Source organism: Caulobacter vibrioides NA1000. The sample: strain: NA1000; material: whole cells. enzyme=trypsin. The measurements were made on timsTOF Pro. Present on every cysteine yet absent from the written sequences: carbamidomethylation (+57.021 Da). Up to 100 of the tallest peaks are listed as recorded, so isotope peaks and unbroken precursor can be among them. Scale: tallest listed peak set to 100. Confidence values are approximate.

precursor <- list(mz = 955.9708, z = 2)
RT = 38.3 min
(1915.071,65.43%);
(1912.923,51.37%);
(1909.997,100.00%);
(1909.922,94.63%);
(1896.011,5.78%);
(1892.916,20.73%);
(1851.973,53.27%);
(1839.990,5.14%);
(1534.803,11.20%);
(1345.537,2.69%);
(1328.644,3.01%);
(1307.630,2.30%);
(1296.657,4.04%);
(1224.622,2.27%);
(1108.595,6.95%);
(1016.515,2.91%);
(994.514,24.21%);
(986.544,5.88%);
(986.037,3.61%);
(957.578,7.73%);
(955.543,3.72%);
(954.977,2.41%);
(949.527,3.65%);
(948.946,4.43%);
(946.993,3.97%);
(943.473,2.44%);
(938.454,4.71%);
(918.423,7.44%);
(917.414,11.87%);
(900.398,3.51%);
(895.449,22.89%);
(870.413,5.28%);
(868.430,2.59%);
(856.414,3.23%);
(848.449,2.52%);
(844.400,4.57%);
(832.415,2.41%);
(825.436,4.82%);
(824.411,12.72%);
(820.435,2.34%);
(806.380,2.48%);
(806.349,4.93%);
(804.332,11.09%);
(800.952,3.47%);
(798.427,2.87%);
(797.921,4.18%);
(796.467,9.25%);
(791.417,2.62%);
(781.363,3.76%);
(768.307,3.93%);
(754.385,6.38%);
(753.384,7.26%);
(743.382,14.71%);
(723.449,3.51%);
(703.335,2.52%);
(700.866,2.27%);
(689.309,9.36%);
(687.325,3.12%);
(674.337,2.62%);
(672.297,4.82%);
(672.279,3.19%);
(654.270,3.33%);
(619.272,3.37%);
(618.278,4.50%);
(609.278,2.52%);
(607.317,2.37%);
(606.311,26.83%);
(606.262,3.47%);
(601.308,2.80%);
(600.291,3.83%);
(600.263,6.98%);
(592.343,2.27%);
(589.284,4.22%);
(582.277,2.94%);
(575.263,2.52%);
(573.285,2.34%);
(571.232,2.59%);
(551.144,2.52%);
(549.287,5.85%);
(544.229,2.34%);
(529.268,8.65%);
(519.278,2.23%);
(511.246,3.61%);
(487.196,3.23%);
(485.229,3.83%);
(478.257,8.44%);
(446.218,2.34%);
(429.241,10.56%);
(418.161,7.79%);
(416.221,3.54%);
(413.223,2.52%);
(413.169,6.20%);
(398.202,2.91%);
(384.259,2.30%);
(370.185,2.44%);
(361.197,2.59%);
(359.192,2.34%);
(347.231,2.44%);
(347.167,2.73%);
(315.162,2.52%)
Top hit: TVNTSDADIVAAFGATETK
Confidence: 0.99
Modified residues: none
Molecular formula: C81H131N21O32
Calculated mass: 1909.9269 Da
Error: +0.1 ppm
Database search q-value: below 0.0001
Precursor neutral mass: 1909.927 Da
Order not fixed by the main ion series: T1-N3, S5-D6, T16-K19
Peak assignments: 606.311 -> y6, 994.514 -> y10, 895.449 -> y9, 824.411 -> y8, 917.414 -> b9, 804.332 -> b8, 689.309 -> b7, 478.257 -> y4, 918.423 -> b9 isotope, 753.384 -> y7, 600.263 -> b6-H2O, 754.385 -> y7 isotope, 549.287 -> y5, 618.278 -> b6, 589.284 -> y6-NH3, 485.229 -> b5-H2O, 416.221 -> b4, 900.398 -> b9-NH3, 672.279 -> b7-NH3, 398.202 -> b4-H2O, 315.162 -> b3, 607.317 -> y6 isotope, 359.192 -> y3-H2O